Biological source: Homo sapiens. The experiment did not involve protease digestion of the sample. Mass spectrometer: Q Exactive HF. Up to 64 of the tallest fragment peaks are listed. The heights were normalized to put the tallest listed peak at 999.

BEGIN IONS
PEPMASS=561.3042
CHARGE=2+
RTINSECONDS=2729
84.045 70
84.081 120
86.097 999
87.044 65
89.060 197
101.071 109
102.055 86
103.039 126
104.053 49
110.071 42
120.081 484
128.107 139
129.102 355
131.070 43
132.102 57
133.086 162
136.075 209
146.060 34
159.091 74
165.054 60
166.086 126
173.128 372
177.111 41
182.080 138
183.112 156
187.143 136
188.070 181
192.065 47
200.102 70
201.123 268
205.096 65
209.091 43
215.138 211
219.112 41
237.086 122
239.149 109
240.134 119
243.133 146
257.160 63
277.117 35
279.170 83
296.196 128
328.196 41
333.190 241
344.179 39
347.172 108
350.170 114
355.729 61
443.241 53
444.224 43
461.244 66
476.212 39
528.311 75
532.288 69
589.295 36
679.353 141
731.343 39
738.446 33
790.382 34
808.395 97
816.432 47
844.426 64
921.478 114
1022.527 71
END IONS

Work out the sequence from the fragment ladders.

For precursor m/z 561.3042 and charge 2+: neutral mass 1120.594 Da.

We read the y series from the C-terminus, starting from water plus a proton (19.018):
y1 205.096: +186.078 = W
y2 333.190: +128.094 = K
y3 461.244: +128.054 = Q
y4 532.288: +71.044 = A
y5 679.353: +147.065 = F
y6 808.395: +129.042 = E
y7 921.478: +113.083 = L/I
y8 1022.527: +101.049 = T
Gap from the last y ion to MH+: 99.07 = V

Spectrum assigned to VTLEFAQKW (calc. 1120.592 Da). These steps cannot tell L from I.

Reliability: secure, 99%
Marked peaks: 84.045 imm(E-18), 84.081 imm(K-17), 86.097 imm(L/I), 101.071 imm(Q), 102.055 imm(E), 120.081 imm(F), 159.091 imm(W), 173.128 a2, 183.112 b2-18, 187.143 TL-28 internal, 200.102 AQ internal, 201.123 b2, 205.096 y1, 215.138 TL internal, 219.112 FA internal, 243.133 LE internal, 257.160 QK internal, 277.117 EF internal, 296.196 b3-18, 328.196 AQK internal, 333.190 y2, 344.179 TLE internal, 347.172 FAQ internal, 443.241 y3-18, 444.224 y3-17, 461.244 y3, 476.212 EFAQ internal, 532.288 y4, 679.353 y5, 790.382 y6-18, 808.395 y6, 921.478 y7, 1022.527 y8